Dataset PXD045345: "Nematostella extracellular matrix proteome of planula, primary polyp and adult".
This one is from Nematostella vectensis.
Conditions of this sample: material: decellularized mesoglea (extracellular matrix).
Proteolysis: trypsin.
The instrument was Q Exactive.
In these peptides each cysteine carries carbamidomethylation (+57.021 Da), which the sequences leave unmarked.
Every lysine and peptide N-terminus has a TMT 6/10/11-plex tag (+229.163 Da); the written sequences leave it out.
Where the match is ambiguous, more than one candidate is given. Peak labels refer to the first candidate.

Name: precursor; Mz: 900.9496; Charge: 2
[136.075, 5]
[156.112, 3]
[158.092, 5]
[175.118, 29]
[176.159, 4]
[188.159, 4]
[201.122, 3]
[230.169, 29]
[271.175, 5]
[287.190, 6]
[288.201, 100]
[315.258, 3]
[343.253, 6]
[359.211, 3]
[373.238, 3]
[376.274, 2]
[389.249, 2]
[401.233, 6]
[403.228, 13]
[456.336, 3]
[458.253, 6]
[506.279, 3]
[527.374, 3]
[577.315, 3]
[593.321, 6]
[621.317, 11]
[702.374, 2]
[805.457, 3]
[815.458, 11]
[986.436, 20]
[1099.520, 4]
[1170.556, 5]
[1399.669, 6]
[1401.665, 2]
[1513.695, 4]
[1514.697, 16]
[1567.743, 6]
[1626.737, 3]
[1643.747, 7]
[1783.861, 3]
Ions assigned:
175.118 y1 +R
288.201 y2 +I
403.228 y3 +D
702.374 y6 +AID
815.458 y7 +I
1514.697 y13
287.190 b1 +G
401.233 b2 +N
458.253 b3 +G
621.317 b4 +Y
986.436 b7 +YSD
1099.520 b8 +I
1170.556 b9 +A
1513.695 b12 +IDD
158.092 y1-NH3
271.175 y2-NH3
373.238 a2
593.321 a4
136.075 Y immonium
230.169 tag ion
Putative IDs: {"GNGYYSDIAIDDIR": "99%"}
Modifications: only the fixed ones
Elemental formula: C76[13C]4H122N19[15N]O27
Monoisotopic mass: 1799.8893 Da
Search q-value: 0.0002
From protein: MAM domain-containing protein (NEMVEDRAFT_v1g199073, A7RM00)
Residues: 717-730
Protein's organism: Nematostella vectensis
Neutral mass: 1799.885 Da